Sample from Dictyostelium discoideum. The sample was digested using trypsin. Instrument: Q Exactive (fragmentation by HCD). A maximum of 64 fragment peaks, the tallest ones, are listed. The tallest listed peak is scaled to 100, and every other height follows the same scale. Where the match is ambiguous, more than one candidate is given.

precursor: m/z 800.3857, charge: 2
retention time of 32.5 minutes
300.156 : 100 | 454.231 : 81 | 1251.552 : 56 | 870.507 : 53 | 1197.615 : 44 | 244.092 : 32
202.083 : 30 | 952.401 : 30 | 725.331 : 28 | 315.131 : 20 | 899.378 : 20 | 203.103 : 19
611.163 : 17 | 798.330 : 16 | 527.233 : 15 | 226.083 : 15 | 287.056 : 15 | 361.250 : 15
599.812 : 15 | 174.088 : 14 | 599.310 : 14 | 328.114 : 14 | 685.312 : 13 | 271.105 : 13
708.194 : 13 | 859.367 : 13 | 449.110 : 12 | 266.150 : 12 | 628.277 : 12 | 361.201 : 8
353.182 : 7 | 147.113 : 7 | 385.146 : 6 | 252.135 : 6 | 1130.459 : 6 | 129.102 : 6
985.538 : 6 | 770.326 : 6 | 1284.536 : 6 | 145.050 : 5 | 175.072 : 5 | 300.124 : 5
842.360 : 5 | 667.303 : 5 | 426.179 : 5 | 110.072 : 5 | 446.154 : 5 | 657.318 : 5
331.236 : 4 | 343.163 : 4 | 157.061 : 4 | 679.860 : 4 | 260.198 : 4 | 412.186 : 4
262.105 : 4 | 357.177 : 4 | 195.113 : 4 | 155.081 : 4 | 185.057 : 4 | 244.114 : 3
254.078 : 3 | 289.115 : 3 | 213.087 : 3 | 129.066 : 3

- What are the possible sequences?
  1. NSSNPDDPSNQLALK [0.90]

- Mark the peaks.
  870.507 y8
1197.615 y11
202.083 b2
599.812 y11++ iso1
174.088 a2
599.310 y11++
328.114 internal PDD
271.105 b3-H2O
147.113 y1
385.146 b4-H2O
129.102 y1-H2O
985.538 y9
331.236 y3
260.198 y2
185.057 b2-NH3
289.115 b3

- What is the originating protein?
  Aminotransferase class I/classII domain-containing protein (DDB_G0282867, Q54RW8), residues 263 to 277.

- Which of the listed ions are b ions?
  b2 and b3.

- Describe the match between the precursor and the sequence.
  Referenced to the computed m/z of 800.3841, the error is +2.0 ppm.